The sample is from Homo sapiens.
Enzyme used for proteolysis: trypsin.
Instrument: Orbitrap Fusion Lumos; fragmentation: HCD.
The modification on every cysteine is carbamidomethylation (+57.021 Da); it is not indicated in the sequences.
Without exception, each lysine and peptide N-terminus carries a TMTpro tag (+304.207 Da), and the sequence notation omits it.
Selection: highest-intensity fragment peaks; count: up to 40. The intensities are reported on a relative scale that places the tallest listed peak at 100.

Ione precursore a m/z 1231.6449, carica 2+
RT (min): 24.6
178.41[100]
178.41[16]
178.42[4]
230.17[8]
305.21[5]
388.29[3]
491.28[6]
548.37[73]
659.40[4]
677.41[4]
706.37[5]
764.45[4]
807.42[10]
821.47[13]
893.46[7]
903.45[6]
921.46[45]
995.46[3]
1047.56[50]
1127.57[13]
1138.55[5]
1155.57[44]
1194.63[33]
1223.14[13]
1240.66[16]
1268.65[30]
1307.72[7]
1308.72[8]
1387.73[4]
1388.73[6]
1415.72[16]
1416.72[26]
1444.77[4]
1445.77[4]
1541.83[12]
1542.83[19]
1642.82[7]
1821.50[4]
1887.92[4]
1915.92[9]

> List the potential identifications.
{"GEGGTTNPHIFPEGSEPK": "99%"}

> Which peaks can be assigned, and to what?
| m/z | ion |
|---|---|
| 305.21 | intact tag |
| 491.28 | b(2) |
| 548.37 | y(2) |
| 659.40 | y(3)-H2O |
| 677.41 | y(3) |
| 706.37 | b(5) |
| 764.45 | y(4) |
| 807.42 | b(6) |
| 821.47 | y(5) |
| 893.46 | a(7) |
| 903.45 | b(7)-H2O |
| 921.46 | b(7) |
| 1047.56 | y(7) |
| 1127.57 | a(9) |
| 1138.55 | b(9)-NH3 |
| 1155.57 | b(9) |
| 1194.63 | y(8) |
| 1223.14 | parent-NH3 2+ |
| 1240.66 | a(10) |
| 1268.65 | b(10) |
| 1307.72 | y(9) |
| 1308.72 | y(9) isotope |
| 1387.73 | a(11) |
| 1388.73 | a(11) isotope |
| 1415.72 | b(11) |
| 1416.72 | b(11) isotope |
| 1444.77 | y(10) |
| 1445.77 | y(10) isotope |
| 1541.83 | y(11) |
| 1542.83 | y(11) isotope |

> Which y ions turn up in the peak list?
y2, y3, y4, y5, y7, y8, y9, y10 and y11.

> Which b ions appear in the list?
b2, b5, b6, b7, b9, b10 and b11.